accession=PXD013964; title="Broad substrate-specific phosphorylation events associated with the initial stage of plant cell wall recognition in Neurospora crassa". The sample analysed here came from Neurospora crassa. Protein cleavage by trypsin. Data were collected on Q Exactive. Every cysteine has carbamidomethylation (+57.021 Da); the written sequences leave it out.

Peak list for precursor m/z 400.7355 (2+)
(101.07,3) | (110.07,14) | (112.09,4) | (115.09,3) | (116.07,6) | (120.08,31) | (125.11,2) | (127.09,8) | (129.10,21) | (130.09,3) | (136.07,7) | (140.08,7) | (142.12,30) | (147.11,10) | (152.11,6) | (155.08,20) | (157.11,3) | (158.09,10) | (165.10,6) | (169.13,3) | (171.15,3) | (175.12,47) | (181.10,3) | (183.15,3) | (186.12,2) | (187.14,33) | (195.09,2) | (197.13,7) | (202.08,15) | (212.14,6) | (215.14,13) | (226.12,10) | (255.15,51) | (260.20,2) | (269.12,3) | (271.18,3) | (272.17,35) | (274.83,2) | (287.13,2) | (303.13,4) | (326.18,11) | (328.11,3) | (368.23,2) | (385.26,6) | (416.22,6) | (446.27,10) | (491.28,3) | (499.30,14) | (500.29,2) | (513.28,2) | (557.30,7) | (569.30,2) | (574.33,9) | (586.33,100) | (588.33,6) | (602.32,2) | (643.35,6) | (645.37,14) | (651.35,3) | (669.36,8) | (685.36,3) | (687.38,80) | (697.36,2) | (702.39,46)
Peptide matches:
* ITSNIPR (confidence 99%)
Mods: none
Precursor mass error: +1.6 ppm
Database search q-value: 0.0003
Protein: Arginine biosynthesis bifunctional protein ArgJ, mitochondrial (B9K17.150, A7UWD5)
Location: 172-178
Organism: Neurospora crassa
Measured neutral mass: 799.456 Da
Residues whose order the peaks leave open: none
Interpreted peaks: 112.09 [imm R-NH3]; 157.11 [y1-H2O]; 158.09 [y1-NH3]; 175.12 [y1]; 187.14 [a2]; 197.13 [b2-H2O]; 202.08 [SN internal]; 215.14 [b2]; 255.15 [y2-NH3]; 272.17 [y2]; 303.13 [TSN internal]; 368.23 [y3-NH3]; 385.26 [y3]; 499.30 [y4]; 569.30 [y5-NH3]; 586.33 [y5]; 687.38 [y6]